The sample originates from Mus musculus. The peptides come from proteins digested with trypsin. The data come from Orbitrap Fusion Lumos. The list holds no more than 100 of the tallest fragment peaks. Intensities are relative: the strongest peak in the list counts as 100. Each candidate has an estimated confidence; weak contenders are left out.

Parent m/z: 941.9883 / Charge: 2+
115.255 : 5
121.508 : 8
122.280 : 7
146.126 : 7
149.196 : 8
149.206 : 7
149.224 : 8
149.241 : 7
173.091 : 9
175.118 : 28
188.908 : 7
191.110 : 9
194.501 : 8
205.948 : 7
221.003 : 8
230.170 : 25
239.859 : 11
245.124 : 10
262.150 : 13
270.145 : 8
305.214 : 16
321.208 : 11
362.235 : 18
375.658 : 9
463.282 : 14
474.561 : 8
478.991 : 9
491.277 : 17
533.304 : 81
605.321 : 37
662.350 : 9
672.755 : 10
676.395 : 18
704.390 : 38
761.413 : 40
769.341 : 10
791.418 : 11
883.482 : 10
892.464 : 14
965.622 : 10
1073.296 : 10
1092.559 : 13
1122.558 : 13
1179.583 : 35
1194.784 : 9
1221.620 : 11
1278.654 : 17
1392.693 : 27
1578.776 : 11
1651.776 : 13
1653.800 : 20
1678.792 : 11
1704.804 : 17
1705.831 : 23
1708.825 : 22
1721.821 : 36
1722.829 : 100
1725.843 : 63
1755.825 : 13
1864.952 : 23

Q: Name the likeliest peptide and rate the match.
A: [+304.2071]-GENVSTTEVEGTLSR, 0.99

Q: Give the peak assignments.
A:
y(1): 175.118
y(2): 262.150
y(5): 533.304
y(6): 662.350
y(7): 761.413
y(10): 1092.559
y(11): 1179.583
y(12): 1278.654
y(13): 1392.693
b(1): 362.235
b(2): 491.277
b(3): 605.321
b(4): 704.390
b(5): 791.418
b(6): 892.464
b(8): 1122.558
b(9): 1221.620
y(2)-NH3: 245.124
a(2): 463.282
a(4): 676.395
tag ion: 305.214

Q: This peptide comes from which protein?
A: Long-chain fatty acid transport protein 4 (Slc27a4, Q91VE0), residues 513 to 527.

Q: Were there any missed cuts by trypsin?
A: None.